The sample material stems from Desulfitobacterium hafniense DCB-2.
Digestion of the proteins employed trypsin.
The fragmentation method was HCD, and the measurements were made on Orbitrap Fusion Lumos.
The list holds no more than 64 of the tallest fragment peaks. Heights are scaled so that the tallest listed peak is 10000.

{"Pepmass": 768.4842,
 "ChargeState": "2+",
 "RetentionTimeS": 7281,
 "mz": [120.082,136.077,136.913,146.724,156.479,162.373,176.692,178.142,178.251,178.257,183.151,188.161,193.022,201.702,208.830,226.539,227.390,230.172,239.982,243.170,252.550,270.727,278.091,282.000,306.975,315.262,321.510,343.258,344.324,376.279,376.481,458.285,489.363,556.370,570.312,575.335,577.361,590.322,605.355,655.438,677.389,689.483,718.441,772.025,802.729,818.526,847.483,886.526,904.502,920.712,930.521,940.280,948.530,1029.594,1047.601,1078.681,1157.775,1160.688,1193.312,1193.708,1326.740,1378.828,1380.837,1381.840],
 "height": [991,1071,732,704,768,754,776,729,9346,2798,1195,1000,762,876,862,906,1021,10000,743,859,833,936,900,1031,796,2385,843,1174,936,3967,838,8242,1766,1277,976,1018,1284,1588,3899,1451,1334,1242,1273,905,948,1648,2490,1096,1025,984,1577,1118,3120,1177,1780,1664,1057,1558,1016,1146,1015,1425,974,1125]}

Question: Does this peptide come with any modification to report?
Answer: The answer is yes: a TMT 6/10/11-plex tag on the N-terminus and a TMT 6/10/11-plex tag on K9.

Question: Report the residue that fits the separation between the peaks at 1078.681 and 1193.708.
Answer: The gap comes to 115.027. The residue that fits is aspartate (D), residue mass 115.027.

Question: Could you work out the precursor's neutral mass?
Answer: Take the m/z, subtract 1.00728, multiply what remains by 2, and you get 1534.954 Da.

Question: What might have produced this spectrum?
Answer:
  [TMT6plex]-LDFLETVIK[TMT6plex] (99%)

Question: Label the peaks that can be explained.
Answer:
  230.17 cleaved tag
  458.29 b2
  376.28 y1
  605.36 b3
  948.53 b6
  847.48 b5
  315.26 a1
  1047.60 b7
  489.36 y2
  1078.68 y7
  818.53 y5
  930.52 b6-H2O
  1160.69 b8
  577.36 a3
  718.44 b4
  689.48 y4
  1029.59 b7-H2O
  343.26 b1
  1193.71 y8
  120.08 imm. F

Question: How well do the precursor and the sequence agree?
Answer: The computed m/z is 768.4761; the error is therefore +10.6 ppm.

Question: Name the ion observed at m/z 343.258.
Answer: The peak at m/z 343.258 comes from b1, that is, the first residue (L), charge 1+.

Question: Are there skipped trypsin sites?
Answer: No, none.